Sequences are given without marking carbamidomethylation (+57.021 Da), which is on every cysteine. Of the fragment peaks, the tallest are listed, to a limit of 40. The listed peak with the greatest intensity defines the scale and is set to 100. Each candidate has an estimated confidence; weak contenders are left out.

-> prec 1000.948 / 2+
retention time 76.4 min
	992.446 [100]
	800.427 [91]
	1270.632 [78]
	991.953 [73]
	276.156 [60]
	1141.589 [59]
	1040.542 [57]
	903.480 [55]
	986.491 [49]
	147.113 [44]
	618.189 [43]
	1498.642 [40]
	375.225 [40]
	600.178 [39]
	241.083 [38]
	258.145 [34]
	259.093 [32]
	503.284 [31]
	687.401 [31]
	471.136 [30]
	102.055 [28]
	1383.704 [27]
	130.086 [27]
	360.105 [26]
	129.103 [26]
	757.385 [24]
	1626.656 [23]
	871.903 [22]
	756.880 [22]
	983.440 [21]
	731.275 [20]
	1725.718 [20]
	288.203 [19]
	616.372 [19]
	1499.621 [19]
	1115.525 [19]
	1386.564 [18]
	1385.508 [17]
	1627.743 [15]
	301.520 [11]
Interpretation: EEDDEIETHSEALQVEK
P(correct): 99%
Formula: C82H129N21O37
Calculated mass: 1999.8858 Da
Bonds covered: 13 of 16
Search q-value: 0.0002
Source protein: RALBP1 associated Eps domain containing 1 (REPS1, A0A8V0XJ00)
Location: 624-640
Protein's organism: Gallus gallus
Observed mass: 1999.881 Da
Residues the ladder does not order: S10-E11
Ions assigned: 147.113 (y1), 276.156 (y2), 375.225 (y3), 503.284 (y4), 616.372 (y5), 687.401 (y6), 903.480 (y8), 1040.542 (y9), 1141.589 (y10), 1270.632 (y11), 1383.704 (y12), 756.880 (y13^2), 871.903 (y15^2), 259.093 (b2), 618.189 (b5), 731.275 (b6), 1498.642 (b13), 1626.656 (b14), 1725.718 (b15), 129.103 (y1-H2O), 130.086 (y1-NH3), 258.145 (y2-H2O), 241.083 (b2-H2O), 471.136 (b4-H2O), 600.178 (b5-H2O), 102.055 (a1), 991.953 (parent-H2O^2), 992.446 (parent-NH3^2), 360.105 (internal-EDD), 757.385 (y13^2 iso1)

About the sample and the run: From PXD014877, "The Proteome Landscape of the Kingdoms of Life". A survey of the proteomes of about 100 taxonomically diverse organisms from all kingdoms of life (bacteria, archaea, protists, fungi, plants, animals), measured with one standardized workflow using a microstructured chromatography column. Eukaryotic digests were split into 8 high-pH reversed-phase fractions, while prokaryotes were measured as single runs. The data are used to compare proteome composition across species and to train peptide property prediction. Sample conditions: organism: Gallus gallus; fraction: high-pH fraction 7. Digestion was done with trypsin. Precursors were fragmented using HCD; instrument: Q Exactive.